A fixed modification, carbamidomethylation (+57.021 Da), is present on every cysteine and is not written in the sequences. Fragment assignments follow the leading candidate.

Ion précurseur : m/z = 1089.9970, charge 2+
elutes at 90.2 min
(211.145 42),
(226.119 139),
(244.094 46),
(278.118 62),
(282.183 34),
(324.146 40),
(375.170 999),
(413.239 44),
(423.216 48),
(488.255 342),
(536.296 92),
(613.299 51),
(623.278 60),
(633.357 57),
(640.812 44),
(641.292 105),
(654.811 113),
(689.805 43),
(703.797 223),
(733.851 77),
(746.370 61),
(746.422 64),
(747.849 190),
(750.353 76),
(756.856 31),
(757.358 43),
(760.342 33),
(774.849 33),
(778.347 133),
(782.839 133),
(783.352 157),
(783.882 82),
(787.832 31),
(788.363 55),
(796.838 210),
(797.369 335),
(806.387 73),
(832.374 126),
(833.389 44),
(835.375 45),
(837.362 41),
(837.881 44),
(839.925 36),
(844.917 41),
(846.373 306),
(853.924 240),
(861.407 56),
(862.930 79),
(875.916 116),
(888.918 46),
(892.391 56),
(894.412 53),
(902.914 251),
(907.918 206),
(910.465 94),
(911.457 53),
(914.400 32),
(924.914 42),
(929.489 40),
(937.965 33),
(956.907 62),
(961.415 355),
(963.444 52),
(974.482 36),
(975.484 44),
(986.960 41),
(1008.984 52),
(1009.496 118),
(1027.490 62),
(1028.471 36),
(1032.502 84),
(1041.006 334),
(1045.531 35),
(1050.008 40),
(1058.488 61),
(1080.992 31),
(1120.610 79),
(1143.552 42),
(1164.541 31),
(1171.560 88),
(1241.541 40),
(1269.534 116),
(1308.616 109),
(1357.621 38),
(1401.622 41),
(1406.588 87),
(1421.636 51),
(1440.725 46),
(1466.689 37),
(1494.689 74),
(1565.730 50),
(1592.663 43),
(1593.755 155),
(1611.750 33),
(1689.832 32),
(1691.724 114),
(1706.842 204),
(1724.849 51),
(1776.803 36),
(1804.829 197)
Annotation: 278.12 [y3 +AGM], 375.17 [y4 +P], 488.26 [y5 +L], 910.47 [y8 +HWV], 1120.61 [y10 +PI], 641.29 [b6], 778.35 [b7 +H], 835.38 [b8 +G], 892.39 [b9 +G], 1269.53 [b12 +S(+79.97)PI], 1406.59 [b13 +H], 703.80 [b13²⁺], 1592.66 [b14 +W], 796.84 [b14²⁺], 1691.72 [b15 +V], 846.37 [b15²⁺], 1804.83 [b16 +L], 902.91 [b16²⁺], 986.96 [b18²⁺ +PA], 1440.73 [y14-H3PO4], 623.28 [b6-H2O], 760.34 [b7-H2O], 961.42 [b10-H3PO4], 1171.56 [b12-H3PO4], 1308.62 [b13-H3PO4], 654.81 [b13-H3PO4²⁺], 1494.69 [b14-H3PO4], 747.85 [b14-H3PO4²⁺], 787.83 [b14-H2O²⁺], 1593.76 [b15-H3PO4], 837.36 [b15-H2O²⁺], 1706.84 [b16-H3PO4], 853.92 [b16-H3PO4²⁺], 937.97 [b18-H3PO4²⁺], 613.30 [a6], 750.35 [a7], 1241.54 [a12], 1041.01 [parent-H3PO4²⁺], 1080.99 [parent-H2O²⁺], 211.15 [PI internal], 226.12 [PAG internal], 282.18 [LPA internal], 324.15 [HW internal], 423.22 [HWV internal], 536.30 [IHWV internal]
Call: LSSESHHGGS(+79.97)PIHWVLPAGM
Reliability: secure
Calculated monoisotopic mass: 2177.9718 Da | Precursor error: +3.5 ppm | Explained intensity: 64% | Bonds covered: 12 of 19 | Taxon: Homo sapiens | Precursor neutral mass: 2177.979 Da | Specificity: one end was not made by the enzyme

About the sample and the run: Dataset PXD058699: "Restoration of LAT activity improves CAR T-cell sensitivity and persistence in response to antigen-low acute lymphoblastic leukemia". The sample was taken from Homo sapiens. Conditions of this sample: strain: Jurkat (CD22BBz CAR clone) co-incubated with NALM6; material: cells; time: 15 min co-incubation; extract: phosphopeptides (TiO2 and Fe-NTA enrichment); fraction: high pH fraction 11. Digestion was done with trypsin. Fragment spectra were generated by HCD and measured on Q Exactive HF-X.